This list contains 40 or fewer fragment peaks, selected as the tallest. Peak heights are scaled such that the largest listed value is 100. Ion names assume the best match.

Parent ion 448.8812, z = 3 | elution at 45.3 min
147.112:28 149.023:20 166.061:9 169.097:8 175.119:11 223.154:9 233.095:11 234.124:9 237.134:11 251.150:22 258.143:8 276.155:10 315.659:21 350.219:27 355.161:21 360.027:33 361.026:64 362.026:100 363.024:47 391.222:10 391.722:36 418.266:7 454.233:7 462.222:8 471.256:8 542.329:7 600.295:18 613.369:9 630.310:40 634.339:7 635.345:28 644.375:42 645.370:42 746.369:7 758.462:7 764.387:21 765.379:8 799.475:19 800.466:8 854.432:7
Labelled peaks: y1+ = 147.112, y2-H2O+ = 258.143, y2+ = 276.155, y6++ = 315.659, b4-NH3+ = 454.233, y4+ = 462.222, b4+ = 471.256, b5+ = 600.295, y6+ = 630.310
Candidate: K(cm)GLNEDPAADEK [70%] or none of these [30%]
Neutral mass: 1343.622 Da

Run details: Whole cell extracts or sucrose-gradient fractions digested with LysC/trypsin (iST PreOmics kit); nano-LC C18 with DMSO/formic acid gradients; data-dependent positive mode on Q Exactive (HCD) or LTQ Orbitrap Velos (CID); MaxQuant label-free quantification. Sample conditions: organism: Bdellovibrio bacteriovorus; material: cells; extract: whole cell extract; method: Q Exactive, HCD, 120 min gradient. Peptides were generated by digestion with trypsin. Note that fragmentation was by HCD.